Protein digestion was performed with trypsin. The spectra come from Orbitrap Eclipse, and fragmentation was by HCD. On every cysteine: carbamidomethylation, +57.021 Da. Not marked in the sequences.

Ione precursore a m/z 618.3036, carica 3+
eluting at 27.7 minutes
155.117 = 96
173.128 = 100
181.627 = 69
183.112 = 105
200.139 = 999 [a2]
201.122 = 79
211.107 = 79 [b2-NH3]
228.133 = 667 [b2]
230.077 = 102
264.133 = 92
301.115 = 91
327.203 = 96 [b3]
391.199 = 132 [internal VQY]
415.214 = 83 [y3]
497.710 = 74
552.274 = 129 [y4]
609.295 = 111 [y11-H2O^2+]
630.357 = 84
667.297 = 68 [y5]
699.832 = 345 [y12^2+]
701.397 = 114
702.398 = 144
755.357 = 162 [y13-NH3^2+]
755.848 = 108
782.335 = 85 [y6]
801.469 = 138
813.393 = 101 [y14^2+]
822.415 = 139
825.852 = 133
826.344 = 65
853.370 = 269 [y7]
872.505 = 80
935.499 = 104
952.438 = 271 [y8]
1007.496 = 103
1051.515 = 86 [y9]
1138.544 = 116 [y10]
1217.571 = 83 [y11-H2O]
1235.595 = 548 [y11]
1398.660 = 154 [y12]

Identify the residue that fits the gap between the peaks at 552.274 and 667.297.
Between the peaks lies a gap of 115.023, matching aspartate (D), for which the residue mass is 115.027.

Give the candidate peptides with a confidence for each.
NIVQYPSVVADDHHMK, 0.99

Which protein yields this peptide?
Serine/threonine-protein kinase RCK2 (RCK2, P38623), residues 55 to 70.

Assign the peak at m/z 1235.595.
Identity of m/z 1235.595: y11 - the last 11 residues (PSVVADDHHMK), charge 1+.

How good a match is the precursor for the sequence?
A theoretical m/z of 618.3052 puts the error at -2.6 ppm.

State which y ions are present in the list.
y3, y4, y5, y6, y7, y8, y9, y10, y11, y12 and y14.